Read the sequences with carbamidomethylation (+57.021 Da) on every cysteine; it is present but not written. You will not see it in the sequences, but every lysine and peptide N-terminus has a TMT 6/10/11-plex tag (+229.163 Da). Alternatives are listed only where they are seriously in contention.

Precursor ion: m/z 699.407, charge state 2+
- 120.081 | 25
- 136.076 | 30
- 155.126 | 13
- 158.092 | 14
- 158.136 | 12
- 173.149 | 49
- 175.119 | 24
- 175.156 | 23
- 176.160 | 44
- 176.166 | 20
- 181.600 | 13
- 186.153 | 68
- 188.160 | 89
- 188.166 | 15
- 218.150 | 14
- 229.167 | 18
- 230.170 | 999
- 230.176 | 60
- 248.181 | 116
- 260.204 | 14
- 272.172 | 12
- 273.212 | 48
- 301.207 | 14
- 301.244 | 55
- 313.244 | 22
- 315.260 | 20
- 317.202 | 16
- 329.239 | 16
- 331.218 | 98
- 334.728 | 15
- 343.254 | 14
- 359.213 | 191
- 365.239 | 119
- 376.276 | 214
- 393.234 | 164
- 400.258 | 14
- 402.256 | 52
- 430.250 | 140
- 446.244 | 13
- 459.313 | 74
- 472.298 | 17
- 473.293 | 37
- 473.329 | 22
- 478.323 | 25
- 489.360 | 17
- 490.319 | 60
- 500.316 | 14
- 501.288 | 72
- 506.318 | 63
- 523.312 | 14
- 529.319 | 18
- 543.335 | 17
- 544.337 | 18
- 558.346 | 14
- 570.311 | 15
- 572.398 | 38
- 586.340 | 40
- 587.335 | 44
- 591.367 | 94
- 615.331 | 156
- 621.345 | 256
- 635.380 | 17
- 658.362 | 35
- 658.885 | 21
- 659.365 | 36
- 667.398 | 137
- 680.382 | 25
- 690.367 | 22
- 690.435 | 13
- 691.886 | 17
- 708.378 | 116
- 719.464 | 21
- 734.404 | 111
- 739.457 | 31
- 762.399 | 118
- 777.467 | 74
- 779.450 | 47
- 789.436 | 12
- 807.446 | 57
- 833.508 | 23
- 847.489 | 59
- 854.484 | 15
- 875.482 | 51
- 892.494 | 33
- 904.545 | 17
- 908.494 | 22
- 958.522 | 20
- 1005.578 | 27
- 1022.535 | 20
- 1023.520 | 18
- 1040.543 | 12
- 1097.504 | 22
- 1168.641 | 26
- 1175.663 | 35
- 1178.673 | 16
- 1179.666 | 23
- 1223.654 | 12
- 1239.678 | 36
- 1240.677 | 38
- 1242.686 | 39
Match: YLDSVTNK (secure, 99%)
Modifications: only the fixed ones
Formula: C57[13C]8H106N12[15N]2O19
Theoretical neutral mass: 1396.7968 Da
Share of listed intensity explained: 46%
Source protein: TBC1 domain family member 9 (Tbc1d9, D3ZXE3)
Location: 735-742
Observed mass: 1396.799 Da
Fragment ions: 136.076: imm Y, 230.170: tag ion, 365.239: a1, 376.276: y1, 393.234: b1, 473.293: y2-NH3, 478.323: a2, 490.319: y2, 506.318: b2, 591.367: y3, 621.345: b3, 680.382: a4, 690.367: b4-H2O, 690.435: y4, 708.378: b4, 777.467: y5, 779.450: a5, 789.436: b5-H2O, 807.446: b5, 892.494: y6, 908.494: b6, 1005.578: y7, 1022.535: b7

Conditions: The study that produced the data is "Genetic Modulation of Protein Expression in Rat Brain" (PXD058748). Source species: Rattus norvegicus. Protease: trypsin. MS2 spectra: HCD, acquired on Orbitrap Fusion.